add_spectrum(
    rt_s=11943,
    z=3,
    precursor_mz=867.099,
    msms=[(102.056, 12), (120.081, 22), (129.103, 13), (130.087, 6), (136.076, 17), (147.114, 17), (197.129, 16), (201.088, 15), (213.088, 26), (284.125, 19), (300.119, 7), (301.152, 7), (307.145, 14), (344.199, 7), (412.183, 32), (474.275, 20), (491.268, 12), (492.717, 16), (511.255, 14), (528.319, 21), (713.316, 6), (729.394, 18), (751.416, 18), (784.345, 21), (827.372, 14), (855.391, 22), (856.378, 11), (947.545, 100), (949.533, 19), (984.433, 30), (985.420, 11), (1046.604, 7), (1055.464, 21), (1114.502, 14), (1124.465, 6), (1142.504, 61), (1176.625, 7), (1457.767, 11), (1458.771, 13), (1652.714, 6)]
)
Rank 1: RFYDMAAEASPDAQVPVFLALC(+57.02)K
Probability: 0.99
Modified residues: carbamidomethylation on C22 | Formula: C117H179N29O34S2 | Calculated mass: 2598.2611 Da | Bonds covered: 12 of 22 | Protein: Protein sel-1 homolog 1 (SEL1L, Q9UBV2) | Taxon: Homo sapiens | Precursor neutral mass: 2598.275 Da | Order taken from the database: R1-M5, P11-Q14, P16-V17, F18-L19, A20-L21
Marked peaks:
102.056 imm E
120.081 imm F
129.103 y1-H2O
130.087 y1-NH3
136.076 imm Y
147.114 y1
197.129 int VP
201.088 int AE
213.088 int PD
284.125 int PDA
300.119 int SPD
307.145 y2
344.199 int PVF
412.183 int PDAQ
474.275 y8²⁺
491.268 y4
492.717 b8²⁺
511.255 int PDAQV
528.319 int PVFLA
713.316 b5
729.394 y13²⁺
751.416 y6
784.345 b6
855.391 b7
947.545 y8
984.433 b8
1046.604 y9
1055.464 b9
1114.502 a10
1124.465 b10-H2O
1142.504 b10
1457.767 y13
1458.771 y13 iso1
1652.714 b15

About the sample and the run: Source species: Homo sapiens. Experimental condition: method: Q Exactive, LC-MS/MS. Proteins were cut into peptides with trypsin. The method of fragmentation was HCD.